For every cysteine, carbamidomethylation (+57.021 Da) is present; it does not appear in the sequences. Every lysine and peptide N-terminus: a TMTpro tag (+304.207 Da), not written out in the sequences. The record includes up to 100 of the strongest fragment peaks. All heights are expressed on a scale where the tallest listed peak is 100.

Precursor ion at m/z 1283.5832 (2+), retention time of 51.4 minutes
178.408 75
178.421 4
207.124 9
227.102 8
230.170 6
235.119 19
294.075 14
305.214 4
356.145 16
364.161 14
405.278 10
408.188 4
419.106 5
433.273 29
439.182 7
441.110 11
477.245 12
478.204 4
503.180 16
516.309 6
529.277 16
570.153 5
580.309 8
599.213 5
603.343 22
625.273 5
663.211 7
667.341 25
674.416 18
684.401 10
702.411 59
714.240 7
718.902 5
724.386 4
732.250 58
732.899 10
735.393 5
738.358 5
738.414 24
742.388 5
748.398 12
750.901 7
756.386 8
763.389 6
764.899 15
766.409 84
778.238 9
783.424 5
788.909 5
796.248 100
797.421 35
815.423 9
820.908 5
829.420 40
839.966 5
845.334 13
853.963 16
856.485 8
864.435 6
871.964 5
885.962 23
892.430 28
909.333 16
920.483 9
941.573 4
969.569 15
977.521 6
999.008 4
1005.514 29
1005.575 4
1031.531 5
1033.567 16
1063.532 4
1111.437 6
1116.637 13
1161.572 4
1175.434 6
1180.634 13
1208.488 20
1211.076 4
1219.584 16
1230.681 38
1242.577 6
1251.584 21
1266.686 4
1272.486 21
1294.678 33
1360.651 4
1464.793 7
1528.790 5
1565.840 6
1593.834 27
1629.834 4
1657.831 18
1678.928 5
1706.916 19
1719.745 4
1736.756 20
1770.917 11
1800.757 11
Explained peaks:
294.075,y2
441.110,y3
570.153,y4
796.248,y6
909.333,y7
1175.434,y9
1272.486,y10
1800.757,y15
433.273,b1
580.309,b2
667.341,b3
766.409,b4
920.483,b6
1033.567,b7
1180.634,b8
1294.678,b9
1528.790,b11
764.899,b11++
1657.831,b12
829.420,b12++
1770.917,b13
885.962,b13++
999.008,b15++
1063.532,b16++
732.250,y6-CH4SO
778.238,y6-H2O
845.334,y7-CH4SO
1111.437,y9-CH4SO
1208.488,y10-CH4SO
1736.756,y15-CH4SO
516.309,b2-CH4SO
603.343,b3-CH4SO
702.411,b4-CH4SO
748.398,b4-H2O
856.485,b6-CH4SO
969.569,b7-CH4SO
1116.637,b8-CH4SO
1230.681,b9-CH4SO
1464.793,b11-CH4SO
756.386,b11-NH3++
1593.834,b12-CH4SO
820.908,b12-NH3++
1706.916,b13-CH4SO
405.278,a1
738.414,a4
1005.575,a7
1266.686,a9
1629.834,a12
1251.584,precursor-CH4SO++
356.145,internal PEE
364.161,internal PHE
477.245,internal PHEI
478.204,internal NPHE
503.180,internal PEEM(+15.99)
529.277,internal PGIFN
663.211,internal PEEM(+15.99)C
305.214,cleaved tag
Possible identities:
1) QM(+15.99)SVPGIFNPHEIPEEM(+15.99)CD, very strong, 99%
Chemical formula: C103[13C]7H169N25[15N]2O37S3; Calculated monoisotopic mass: 2565.1510 Da; Precursor error: +0.3 ppm; Intensity explained: 70%; Bond coverage: 15 of 18; Protein: Exportin-1 (XPO1, O14980); Position in protein: 1053-1071; Species: Homo sapiens; Neutral mass: 2565.152 Da

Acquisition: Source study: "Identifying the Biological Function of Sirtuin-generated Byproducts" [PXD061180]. The sample was taken from Homo sapiens. Sample conditions: strain: HCT116; material: cell lysate; extract: soluble fraction after 48-58 °C heat gradient; multiplexed treatments: water control, O-acetyl-ADP-ribose, ADP-ribose, nicotinamide, NAD, AMP (1 mM each). The peptides come from proteins digested with trypsin. Measured on Orbitrap Fusion Lumos (HCD).